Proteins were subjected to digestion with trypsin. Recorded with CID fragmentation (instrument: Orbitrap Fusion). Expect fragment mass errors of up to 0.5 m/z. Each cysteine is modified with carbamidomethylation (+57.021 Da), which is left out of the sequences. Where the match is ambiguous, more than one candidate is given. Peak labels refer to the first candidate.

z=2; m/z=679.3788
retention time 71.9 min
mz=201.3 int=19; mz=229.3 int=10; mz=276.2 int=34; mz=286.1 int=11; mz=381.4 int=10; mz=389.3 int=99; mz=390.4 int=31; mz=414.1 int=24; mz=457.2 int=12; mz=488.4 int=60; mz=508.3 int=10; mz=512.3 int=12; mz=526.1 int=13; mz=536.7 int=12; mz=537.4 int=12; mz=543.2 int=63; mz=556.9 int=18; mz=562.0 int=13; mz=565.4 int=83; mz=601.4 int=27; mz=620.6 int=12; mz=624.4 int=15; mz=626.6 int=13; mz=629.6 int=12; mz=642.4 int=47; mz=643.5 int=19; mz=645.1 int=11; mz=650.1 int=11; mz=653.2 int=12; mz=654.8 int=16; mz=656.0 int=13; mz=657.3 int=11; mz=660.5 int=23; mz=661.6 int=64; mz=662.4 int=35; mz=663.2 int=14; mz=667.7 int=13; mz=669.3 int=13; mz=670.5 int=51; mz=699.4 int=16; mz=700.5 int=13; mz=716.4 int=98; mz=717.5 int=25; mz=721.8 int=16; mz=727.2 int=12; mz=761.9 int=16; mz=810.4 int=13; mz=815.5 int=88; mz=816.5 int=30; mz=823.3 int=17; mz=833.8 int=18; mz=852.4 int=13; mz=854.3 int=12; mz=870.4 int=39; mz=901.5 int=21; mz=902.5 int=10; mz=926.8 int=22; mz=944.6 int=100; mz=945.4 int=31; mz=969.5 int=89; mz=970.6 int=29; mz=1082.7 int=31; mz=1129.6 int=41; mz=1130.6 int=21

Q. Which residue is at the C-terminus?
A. Arginine (R).

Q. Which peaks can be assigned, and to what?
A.
y8: 944.6
y3: 389.3
y6: 716.4
b9: 969.5
y7: 815.5
y10 2+: 565.4
b5: 543.2
y4: 488.4
p-H2O 2+: 670.5
b6: 642.4
y10: 1129.6
b8: 870.4
y2: 276.2
y3 M+1: 390.4
b10: 1082.7
y8 M+1: 945.4
y7 M+1: 816.5
b9 M+1: 970.6
y5: 601.4
y6 M+1: 717.5
b4: 414.1
y10 M+1: 1130.6
b6 M+1: 643.5
y6-NH3: 699.4
b5-NH3: 526.1
b8-H2O: 852.4
b3: 286.1
b2: 229.3

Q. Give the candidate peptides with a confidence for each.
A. DLGQEVDLVITR (prob. 95%)

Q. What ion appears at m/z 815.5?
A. The peak at m/z 815.5 belongs to y7, i.e. the last 7 residues (VDLVITR), charge 1+.

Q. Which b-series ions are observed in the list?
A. b2, b3, b4, b5, b6, b8, b9 and b10.

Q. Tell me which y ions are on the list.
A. y2, y3, y4, y5, y6, y7, y8 and y10.